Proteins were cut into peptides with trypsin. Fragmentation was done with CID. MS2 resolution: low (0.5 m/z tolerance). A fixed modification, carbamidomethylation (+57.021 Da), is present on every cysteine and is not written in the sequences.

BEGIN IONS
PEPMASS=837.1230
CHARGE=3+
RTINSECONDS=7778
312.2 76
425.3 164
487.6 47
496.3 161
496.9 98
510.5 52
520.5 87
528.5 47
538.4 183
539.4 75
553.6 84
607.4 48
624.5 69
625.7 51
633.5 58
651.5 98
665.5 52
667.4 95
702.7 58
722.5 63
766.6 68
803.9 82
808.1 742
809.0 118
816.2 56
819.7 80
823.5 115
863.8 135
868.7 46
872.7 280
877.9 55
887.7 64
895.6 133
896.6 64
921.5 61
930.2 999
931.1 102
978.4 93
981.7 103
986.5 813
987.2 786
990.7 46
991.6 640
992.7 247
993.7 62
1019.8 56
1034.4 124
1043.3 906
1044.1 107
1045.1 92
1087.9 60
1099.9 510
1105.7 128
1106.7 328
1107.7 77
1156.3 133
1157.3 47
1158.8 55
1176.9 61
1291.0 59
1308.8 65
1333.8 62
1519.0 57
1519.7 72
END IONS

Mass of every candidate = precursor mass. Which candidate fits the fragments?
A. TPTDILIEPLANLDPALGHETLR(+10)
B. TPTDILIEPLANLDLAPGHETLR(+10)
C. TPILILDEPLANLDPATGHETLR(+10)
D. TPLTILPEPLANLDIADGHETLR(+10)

C: TPILILDEPLANLDPATGHETLR(+10). Ion matches (b and y): 7 for A, 8 for B, 28 for C and 11 for D.

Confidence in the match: 0.99
Fragment matches:
930.2  y(17)²⁺
1043.3  y(19)²⁺
986.5  y(18)²⁺
808.1  y(15)²⁺
991.6  y(9)
1099.9  y(20)²⁺
1106.7  b(21)²⁺ or y(10)
872.7  y(16)²⁺
538.4  b(5)
425.3  b(4)
496.3  y(9)²⁺
895.6  b(8)
1156.3  y(21)²⁺
1105.7  b(10)
823.5  y(7)
651.5  b(6)
667.4  y(12)²⁺
520.5  b(5)-H2O
553.6  b(10)²⁺
803.9  y(22)³⁺
312.2  b(3)
539.4  b(5) isotope
766.6  b(7)
896.6  b(8) isotope
722.5  y(6)
1333.8  y(12)
633.5  b(6)-H2O
1519.0  b(14)
1158.8  b(11)-H2O
665.5  y(5)
528.5  y(4)